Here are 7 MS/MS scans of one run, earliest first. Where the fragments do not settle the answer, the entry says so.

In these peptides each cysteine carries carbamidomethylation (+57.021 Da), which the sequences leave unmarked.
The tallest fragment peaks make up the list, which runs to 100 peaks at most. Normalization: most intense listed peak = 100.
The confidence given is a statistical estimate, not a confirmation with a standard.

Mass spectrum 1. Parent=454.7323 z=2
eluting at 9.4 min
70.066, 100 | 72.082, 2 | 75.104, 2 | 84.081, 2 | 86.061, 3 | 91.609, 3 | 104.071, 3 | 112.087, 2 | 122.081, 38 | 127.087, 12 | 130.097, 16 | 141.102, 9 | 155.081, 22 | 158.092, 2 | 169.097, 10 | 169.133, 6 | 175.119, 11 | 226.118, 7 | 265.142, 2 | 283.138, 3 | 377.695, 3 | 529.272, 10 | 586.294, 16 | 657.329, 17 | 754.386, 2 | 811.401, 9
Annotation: [(175.119, "y1 +R"), (529.272, "y5"), (265.142, "y5 2+"), (586.294, "y6 +G"), (657.329, "y7 +A"), (754.386, "y8 +P"), (377.695, "y8 2+"), (811.401, "y9 +G"), (155.081, "b2 +PG"), (158.092, "y1-NH3"), (127.087, "a2"), (141.102, "internal PA-CO"), (169.097, "internal PA"), (226.118, "internal GPA"), (283.138, "internal GPAG"), (70.066, "immonium P"), (112.087, "immonium R-NH3")]
Matches: {"PGPAGPAGER": "99%"}

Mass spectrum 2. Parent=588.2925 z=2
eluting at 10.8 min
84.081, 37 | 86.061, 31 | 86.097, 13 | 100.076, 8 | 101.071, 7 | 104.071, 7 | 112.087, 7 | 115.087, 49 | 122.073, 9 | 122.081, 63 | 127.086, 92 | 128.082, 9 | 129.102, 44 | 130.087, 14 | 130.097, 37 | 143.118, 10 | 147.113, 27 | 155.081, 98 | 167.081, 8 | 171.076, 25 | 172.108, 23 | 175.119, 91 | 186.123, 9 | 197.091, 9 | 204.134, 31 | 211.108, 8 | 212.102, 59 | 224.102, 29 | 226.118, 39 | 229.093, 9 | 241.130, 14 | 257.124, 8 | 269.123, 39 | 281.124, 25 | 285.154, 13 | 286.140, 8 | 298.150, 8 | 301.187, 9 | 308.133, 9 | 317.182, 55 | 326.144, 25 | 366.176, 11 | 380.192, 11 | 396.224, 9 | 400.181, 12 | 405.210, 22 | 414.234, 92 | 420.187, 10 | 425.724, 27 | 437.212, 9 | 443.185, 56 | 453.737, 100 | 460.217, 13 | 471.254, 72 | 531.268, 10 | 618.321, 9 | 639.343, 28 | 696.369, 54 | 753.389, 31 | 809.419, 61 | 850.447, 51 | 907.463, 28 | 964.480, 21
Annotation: [(147.113, "y1 +K"), (204.134, "y2 +G"), (317.182, "y3 +P(ox)"), (414.234, "y4 +P"), (471.254, "y5 +G"), (696.369, "y7 +PQ"), (753.389, "y8 +G"), (850.447, "y9 +P"), (425.724, "y9 2+"), (907.463, "y10 +G"), (964.480, "y11 +G"), (531.268, "y12 2+ +P"), (212.102, "b3 +GGP"), (269.123, "b4 +G"), (326.144, "b5 +G"), (129.102, "y1-H2O"), (130.087, "y1-NH3"), (186.123, "y2-H2O"), (396.224, "y4-H2O"), (308.133, "b5-H2O"), (241.130, "a4"), (298.150, "a5"), (366.176, "internal PGGPG"), (380.192, "internal PGPQ"), (437.212, "internal PGPQG"), (84.081, "immonium K-NH3"), (101.071, "immonium Q")]
Matches: {"GGPGGPGPQGPP(ox)GK": "75%", "something else": "25%"}

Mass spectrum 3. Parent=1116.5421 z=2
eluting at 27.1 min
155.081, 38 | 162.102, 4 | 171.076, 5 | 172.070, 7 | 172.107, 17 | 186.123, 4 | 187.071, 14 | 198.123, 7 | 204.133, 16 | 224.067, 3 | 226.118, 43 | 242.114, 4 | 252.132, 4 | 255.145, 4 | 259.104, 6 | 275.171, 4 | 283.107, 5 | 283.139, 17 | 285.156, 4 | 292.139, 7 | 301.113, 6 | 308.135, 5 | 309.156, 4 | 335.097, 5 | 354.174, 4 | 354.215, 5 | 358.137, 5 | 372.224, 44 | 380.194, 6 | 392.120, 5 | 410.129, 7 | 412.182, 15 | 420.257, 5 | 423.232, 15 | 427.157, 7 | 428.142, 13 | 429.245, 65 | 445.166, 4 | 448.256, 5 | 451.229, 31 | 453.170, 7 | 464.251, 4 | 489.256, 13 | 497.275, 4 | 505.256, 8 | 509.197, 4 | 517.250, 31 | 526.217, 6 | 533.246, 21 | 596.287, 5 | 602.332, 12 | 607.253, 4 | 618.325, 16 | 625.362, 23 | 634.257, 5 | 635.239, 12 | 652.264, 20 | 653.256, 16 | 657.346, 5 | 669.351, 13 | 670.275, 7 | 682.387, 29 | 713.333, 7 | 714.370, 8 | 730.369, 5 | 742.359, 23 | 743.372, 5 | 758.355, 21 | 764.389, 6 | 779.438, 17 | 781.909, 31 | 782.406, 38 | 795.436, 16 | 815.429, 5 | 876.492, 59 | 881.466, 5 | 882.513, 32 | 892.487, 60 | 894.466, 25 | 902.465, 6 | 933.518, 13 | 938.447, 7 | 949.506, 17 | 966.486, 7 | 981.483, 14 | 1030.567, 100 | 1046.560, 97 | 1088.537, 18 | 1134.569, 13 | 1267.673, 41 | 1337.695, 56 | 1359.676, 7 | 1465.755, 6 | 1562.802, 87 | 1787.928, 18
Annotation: [(204.133, "y2 +GK"), (275.171, "y3 +A"), (372.224, "y4 +P"), (429.245, "y5 +G"), (625.362, "y7 +PV"), (682.387, "y8 +G"), (795.436, "y9 +P(ox)"), (892.487, "y10 +P"), (949.506, "y11 +G"), (1046.560, "y12 +P"), (1337.695, "y15 +PGH"), (669.351, "y15 2+"), (1465.755, "y17 +GA"), (1562.802, "y18 +P"), (781.909, "y18 2+"), (1787.928, "y21 +PGA"), (894.466, "y21 2+"), (966.486, "y23 2+ +GS"), (187.071, "b2 +GE"), (301.113, "b3 +N"), (358.137, "b4 +G"), (445.166, "b5 +S"), (670.275, "b8 +PGA"), (186.123, "y2-H2O"), (354.215, "y4-H2O"), (283.107, "b3-H2O"), (427.157, "b5-H2O"), (428.142, "b5-NH3"), (652.264, "b8-H2O"), (653.256, "b8-NH3"), (155.081, "internal PG"), (171.076, "internal P(ox)G"), (172.070, "internal NG"), (226.118, "internal PGA"), (242.114, "internal GSP"), (252.132, "internal PGP"), (259.104, "internal NGS"), (283.139, "internal GAPG"), (292.139, "internal PGH"), (380.194, "internal PGAPG"), (451.229, "internal PGAPGA"), (464.251, "internal PP(ox)GPV"), (517.250, "internal PGAPGH"), (782.406, "y18 2+ iso1")]
Matches: {"GENGSPGAPGAPGHPGPP(ox)GPVGPAGK": "30%", "GENGSPGAPGAP(ox)GHPGPPGPVGPAGK": "25%", "GENGSPGAPGAPGHP(ox)GPPGPVGPAGK": "20%", "something else": "25%"}

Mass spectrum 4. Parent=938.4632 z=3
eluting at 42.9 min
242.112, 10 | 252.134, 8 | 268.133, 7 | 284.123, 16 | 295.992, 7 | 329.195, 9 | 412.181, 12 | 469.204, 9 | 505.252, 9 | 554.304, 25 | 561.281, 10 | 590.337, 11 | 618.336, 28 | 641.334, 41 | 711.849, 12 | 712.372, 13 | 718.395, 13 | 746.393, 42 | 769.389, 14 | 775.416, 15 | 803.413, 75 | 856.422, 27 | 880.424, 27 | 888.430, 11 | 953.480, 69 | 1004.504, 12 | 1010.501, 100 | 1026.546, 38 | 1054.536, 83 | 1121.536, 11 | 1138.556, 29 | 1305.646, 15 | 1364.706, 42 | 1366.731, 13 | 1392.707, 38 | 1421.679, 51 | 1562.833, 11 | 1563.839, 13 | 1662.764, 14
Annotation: [(329.195, "y3 +GPR"), (554.304, "y6 +GPA"), (641.334, "y7 +S"), (712.372, "y8 +A"), (769.389, "y9 +G"), (856.422, "y10 +S"), (953.480, "y11 +P"), (1010.501, "y12 +G"), (1138.556, "y13 +Q"), (1421.679, "y16 +PGE"), (1662.764, "y19 +PGS"), (880.424, "y20 2+ +P"), (505.252, "b5"), (618.336, "b6 +L"), (746.393, "b7 +Q"), (803.413, "b8 +G"), (1054.536, "b11 +PPG"), (1305.646, "b14 +PPG"), (1392.707, "b15 +S"), (1121.536, "y13-NH3"), (590.337, "a6"), (718.395, "a7"), (775.416, "a8"), (1026.546, "a11"), (1364.706, "a15"), (242.112, "internal PGS"), (252.134, "internal GPP"), (284.123, "internal PGE"), (412.181, "internal PGEQ"), (469.204, "internal PGEQG")]
Matches: {"RGFSGLQGPPGPPGSPGEQGPSGASGPAGPR": "99%"}

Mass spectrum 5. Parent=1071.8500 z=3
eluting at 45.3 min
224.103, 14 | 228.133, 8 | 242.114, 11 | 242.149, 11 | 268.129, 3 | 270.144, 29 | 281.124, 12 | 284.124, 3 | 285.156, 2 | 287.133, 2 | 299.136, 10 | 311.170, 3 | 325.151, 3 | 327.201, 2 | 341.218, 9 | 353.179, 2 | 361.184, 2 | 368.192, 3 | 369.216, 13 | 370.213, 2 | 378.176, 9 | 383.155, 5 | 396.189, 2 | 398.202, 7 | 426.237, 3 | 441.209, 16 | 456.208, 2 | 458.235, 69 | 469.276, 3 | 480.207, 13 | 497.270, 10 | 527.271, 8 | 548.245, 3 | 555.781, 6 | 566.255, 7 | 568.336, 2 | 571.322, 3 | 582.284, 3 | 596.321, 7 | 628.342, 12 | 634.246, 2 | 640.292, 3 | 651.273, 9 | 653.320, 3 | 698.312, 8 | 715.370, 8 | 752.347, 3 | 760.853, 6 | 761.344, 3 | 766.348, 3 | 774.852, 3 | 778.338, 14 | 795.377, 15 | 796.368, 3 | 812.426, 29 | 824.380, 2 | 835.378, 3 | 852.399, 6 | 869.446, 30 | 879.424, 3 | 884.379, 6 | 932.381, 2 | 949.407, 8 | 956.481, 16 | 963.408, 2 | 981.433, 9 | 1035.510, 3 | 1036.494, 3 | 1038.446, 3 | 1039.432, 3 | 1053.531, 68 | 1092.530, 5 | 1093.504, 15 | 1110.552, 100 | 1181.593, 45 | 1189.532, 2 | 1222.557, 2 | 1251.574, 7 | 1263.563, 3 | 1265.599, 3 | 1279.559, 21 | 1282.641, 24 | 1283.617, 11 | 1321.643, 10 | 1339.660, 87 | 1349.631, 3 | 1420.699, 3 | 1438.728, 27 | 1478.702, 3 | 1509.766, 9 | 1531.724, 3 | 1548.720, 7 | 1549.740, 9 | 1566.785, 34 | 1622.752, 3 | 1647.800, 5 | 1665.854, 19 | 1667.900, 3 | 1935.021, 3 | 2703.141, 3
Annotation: no assignments
Matches: not identified

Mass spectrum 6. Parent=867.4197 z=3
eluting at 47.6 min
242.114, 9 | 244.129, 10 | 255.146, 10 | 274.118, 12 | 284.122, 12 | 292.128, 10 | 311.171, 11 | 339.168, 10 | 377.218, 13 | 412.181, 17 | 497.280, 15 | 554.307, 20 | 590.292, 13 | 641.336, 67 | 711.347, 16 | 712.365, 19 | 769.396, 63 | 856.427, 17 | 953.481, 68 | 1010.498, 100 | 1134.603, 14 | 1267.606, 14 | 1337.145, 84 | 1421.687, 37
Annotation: [(497.280, "y5"), (554.307, "y6 +G"), (641.336, "y7 +S"), (712.365, "y8 +A"), (769.396, "y9 +G"), (856.427, "y10 +S"), (953.481, "y11 +P"), (1010.498, "y12 +G"), (1267.606, "y14 +EQ"), (1421.687, "y16 +PG"), (711.347, "y16 2+"), (292.128, "b3 +FSG"), (590.292, "b6 +LQG"), (255.146, "y2-NH3"), (274.118, "b3-H2O"), (242.114, "internal PGS"), (284.122, "internal PGE"), (339.168, "internal PPGS"), (412.181, "internal PGEQ")]
Matches: {"FSGLQGPPGPPGSPGEQGPSGASGPAGPR": "90%"}

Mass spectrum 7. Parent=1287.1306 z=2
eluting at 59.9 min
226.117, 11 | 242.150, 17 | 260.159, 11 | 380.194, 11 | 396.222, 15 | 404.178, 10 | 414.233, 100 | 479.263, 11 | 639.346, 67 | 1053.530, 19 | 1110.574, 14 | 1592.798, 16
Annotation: [(260.159, "y2 +P(ox)K"), (414.233, "y4 +PG"), (639.346, "y7 +PGA"), (1053.530, "y11"), (1592.798, "y18"), (242.150, "y2-H2O"), (396.222, "y4-H2O"), (226.117, "internal GPA"), (380.194, "internal PGAPG")]
Matches: {"GSDGSVGPVGPAGPIGSAGPP(ox)GFPGAPGP(ox)K": "20%", "GSDGSVGPVGPAGPIGSAGPP(ox)GFPGAP(ox)GPK": "20%", "something else": "60%"}

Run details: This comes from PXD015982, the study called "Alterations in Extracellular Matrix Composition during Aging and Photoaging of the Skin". Species: Homo sapiens. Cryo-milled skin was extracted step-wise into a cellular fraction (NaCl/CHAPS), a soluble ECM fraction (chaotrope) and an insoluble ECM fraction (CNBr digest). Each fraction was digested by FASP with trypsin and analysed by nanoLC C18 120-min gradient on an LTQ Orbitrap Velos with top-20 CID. The sample: material: skin, forearm (sun-exposed); extract: insoluble ECM fraction (CNBr digest). The protein sample was treated with trypsin for digestion. Recorded on LTQ Orbitrap Velos.